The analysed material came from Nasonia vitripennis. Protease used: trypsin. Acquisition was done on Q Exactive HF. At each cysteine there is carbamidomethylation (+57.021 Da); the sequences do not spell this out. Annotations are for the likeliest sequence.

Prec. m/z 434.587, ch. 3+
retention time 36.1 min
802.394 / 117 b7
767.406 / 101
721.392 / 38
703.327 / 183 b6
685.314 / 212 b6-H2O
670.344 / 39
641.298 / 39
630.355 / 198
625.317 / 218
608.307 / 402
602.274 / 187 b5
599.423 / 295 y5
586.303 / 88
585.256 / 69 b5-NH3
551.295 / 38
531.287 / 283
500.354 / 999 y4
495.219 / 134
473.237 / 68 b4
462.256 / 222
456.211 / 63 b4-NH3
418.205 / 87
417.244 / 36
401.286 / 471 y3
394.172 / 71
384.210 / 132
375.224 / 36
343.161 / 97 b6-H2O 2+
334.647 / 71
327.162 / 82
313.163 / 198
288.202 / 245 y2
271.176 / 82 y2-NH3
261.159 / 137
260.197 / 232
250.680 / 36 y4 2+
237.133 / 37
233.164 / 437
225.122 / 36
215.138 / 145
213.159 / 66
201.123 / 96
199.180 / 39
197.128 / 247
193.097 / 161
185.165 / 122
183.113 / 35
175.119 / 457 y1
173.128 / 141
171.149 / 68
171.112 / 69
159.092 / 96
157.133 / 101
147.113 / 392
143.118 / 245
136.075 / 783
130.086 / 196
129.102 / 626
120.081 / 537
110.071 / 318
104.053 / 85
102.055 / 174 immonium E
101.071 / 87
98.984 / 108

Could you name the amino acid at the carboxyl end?
Arginine, symbol R.

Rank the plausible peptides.
KTENETVVLLR - firm, 99%

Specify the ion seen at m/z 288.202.
m/z: 288.202 | Ion: y2 | Description: the last 2 residues (LR), charge 1+